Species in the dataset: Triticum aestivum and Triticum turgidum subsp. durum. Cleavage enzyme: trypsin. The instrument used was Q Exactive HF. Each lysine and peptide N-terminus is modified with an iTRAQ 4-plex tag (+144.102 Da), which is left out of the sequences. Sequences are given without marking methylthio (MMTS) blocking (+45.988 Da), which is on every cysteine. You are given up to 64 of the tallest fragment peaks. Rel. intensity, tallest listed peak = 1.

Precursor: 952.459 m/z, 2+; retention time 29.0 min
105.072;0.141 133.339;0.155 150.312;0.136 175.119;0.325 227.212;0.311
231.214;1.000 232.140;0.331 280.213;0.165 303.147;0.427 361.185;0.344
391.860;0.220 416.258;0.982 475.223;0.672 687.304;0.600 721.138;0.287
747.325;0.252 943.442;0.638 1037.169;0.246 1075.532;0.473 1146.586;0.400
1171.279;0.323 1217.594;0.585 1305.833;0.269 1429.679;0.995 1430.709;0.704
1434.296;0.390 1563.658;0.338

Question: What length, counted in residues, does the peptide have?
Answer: The peptide is 17 residues long.

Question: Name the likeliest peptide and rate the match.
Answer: SENPDAANSLETDGLAR
ID confidence: very high, 99%
Not ruled out: -

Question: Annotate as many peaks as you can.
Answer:
  175.119 y1
  232.140 b1
  361.185 b2
  416.258 y4
  475.223 b3
  687.304 b5
  943.442 precursor-H2O++
  1075.532 y10
  1146.586 y11
  1217.594 y12
  1429.679 y14

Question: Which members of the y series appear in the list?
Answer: y1, y4, y10, y11, y12 and y14.

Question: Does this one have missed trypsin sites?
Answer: None were missed.

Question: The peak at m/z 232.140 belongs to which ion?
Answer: The peak at m/z 232.140 is the ion b1, which here means the first residue (S), charge 1+.